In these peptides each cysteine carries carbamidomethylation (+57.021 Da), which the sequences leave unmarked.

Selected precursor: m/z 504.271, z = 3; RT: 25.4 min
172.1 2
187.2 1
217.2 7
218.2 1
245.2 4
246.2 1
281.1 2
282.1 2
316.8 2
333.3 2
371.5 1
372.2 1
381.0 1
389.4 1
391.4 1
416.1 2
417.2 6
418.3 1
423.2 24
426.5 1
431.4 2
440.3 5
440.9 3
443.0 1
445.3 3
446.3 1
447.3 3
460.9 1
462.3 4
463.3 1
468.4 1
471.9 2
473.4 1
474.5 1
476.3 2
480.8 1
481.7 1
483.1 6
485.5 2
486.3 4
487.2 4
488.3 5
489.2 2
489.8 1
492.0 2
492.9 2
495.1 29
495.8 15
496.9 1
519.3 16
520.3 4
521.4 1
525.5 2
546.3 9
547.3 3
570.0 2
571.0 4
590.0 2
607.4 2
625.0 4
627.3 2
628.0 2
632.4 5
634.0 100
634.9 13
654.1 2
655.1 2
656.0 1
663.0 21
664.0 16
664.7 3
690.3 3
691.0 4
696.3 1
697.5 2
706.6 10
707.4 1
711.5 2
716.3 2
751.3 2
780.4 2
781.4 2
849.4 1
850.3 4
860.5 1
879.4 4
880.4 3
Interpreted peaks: 440.3 = b9++, 445.3 = y4-NH3, 462.3 = y4, 463.3 = y4 iso1, 519.3 = y5, 525.5 = b11++, 571.0 = y11++, 632.4 = y6, 663.0 = y13++, 706.6 = y14++, 879.4 = b9, 880.4 = b9 iso1
Top candidate: VSALTHAAQIGETGR
How sure: 0.99
PTMs: none; Formula: C63H107N21O22; Theoretical neutral mass: 1509.7900 Da; Protein match: NUA/TPR/MLP1-2-like domain-containing protein (CHLRE_11g468356v5, A0A2K3D847); Species: Chlamydomonas reinhardtii

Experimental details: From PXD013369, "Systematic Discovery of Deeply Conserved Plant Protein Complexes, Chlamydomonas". The analysed material came from Chlamydomonas reinhardtii. Co-fractionation mass spectrometry (CF-MS) of Chlamydomonas reinhardtii native protein extracts, used to find conserved plant protein complexes. Whole-organism extract of strain UTEX 90 was separated by size exclusion and by ion exchange chromatography. An attempted nuclear extract of the cell-wall-less strain UTEX 2337 was separated by size exclusion. Each fraction was analysed by LC-MS/MS. Native lysis (liquid N2 grinding, freeze-thaw, NP40 buffer, sonication) or CelLytic PN nuclear extraction; SEC (BioSep-SEC-s4000) or mixed-bed ion exchange (PolyWAX-PolyWAX-PolyCAT); trypsin digestion (SP3 or in solution); C18 desalting; 75 min topspeed CID LC-MS/MS on Orbitrap Fusion or Fusion Lumos. Recorded for this sample: run type: fraction series; material: whole cells; fraction: 50. The proteins had been digested by trypsin. Fragmentation was done with CID. Fragment m/z values are accurate only to about 0.5.